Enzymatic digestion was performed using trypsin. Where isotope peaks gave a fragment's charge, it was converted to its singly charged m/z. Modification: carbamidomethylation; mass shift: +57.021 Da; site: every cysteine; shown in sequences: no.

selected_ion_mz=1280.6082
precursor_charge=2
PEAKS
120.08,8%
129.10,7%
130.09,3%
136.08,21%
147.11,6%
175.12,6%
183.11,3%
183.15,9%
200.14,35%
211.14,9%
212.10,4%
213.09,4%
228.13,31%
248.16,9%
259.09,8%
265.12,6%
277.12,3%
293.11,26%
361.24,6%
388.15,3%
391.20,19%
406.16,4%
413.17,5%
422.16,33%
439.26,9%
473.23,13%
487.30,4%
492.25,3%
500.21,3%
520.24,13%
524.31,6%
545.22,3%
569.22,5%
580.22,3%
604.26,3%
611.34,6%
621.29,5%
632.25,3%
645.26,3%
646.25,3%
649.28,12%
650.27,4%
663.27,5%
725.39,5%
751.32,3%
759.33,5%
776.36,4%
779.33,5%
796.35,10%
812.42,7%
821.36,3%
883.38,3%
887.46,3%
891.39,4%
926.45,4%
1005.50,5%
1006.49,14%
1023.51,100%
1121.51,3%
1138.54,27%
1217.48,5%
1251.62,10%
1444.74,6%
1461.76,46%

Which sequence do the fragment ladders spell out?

The precursor ion at m/z 1280.6082 carries charge 2+, so its neutral mass is 2559.202 Da.

Reading the y ions from the C-terminus, with water plus a proton (19.018) as the start:
y1 147.11: +128.09 = K
y2 248.16: +101.05 = T
y3 361.24: +113.08 = L/I
y4 524.31: +163.07 = Y
y5 611.34: +87.03 = S
y6 725.39: +114.05 = N
y7 812.42: +87.03 = S
y9 1023.51: +211.09 = possibly N + P (order not shown)
y10 1138.54: +115.03 = D
y11 1251.62: +113.08 = L/I
y13 1461.76: +210.14 = possibly L/I + P (order not shown)
What remains between the final y ion and the whole peptide (MH+)? 1098.45 = a stretch that the mass alone does not identify

With a proton (1.007) as the starting point, the b ladder from the N-terminus reads:
b2 228.13: +227.12 = possibly A + R, or L/I + N, or Q + V (order not shown)
b3 391.20: +163.07 = Y
b4 520.24: +129.04 = E
b5 649.28: +129.04 = E
b6 796.35: +147.07 = F
b7 883.38: +87.03 = S

Given the precursor mass, the b ion at 883.38 and the y ion at 1461.76 break bonds that are 216.08 apart: possibly D + T, or E + S (order not shown)

Result: <227.12>YEEFS<216.08><210.14>LD<211.09>SNSYLTK, incomplete where a mass is shown. Any L could be I.

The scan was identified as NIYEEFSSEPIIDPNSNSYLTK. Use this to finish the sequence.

227.12 Da is NI, whose residues add up to 227.127.
216.08 Da is SE, whose residues add up to 216.075.
210.14 Da is PI, whose residues add up to 210.137.
211.09 Da is PN, whose residues add up to 211.096.
Calculated mass 2559.202 Da; observed 2559.202 Da.

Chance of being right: 99%
Ion assignments: y1 (147.11) | y2 (248.16) | y3 (361.24) | y4 (524.31) | y5 (611.34) | y6 (725.39) | y7 (812.42) | y9 (1023.51) | y10 (1138.54) | y11 (1251.62) | y13 (1461.76) | b2 (228.13) | b3 (391.20) | b4 (520.24) | b5 (649.28) | b6 (796.35) | b7 (883.38) | y1-H2O (129.10) | y1-NH3 (130.09) | y9-H2O (1005.50) | y9-NH3 (1006.49) | y10-NH3 (1121.51) | y13-NH3 (1444.74) | b5-NH3 (632.25) | b6-NH3 (779.33) | a2 (200.14) | a4 (492.25) | a5 (621.29) | internal PI-CO (183.15) | internal PI (211.14) | internal PN (212.10) | internal DP (213.09) | internal EE (259.09) | internal YE-CO (265.12) | internal EF (277.12) | internal YE (293.11) | internal YEE (422.16) | internal PIID (439.26) | internal PNSNS (500.21) | internal YEEF (569.22) | internal PNSNSY (663.27) | immonium F (120.08) | immonium Y (136.08)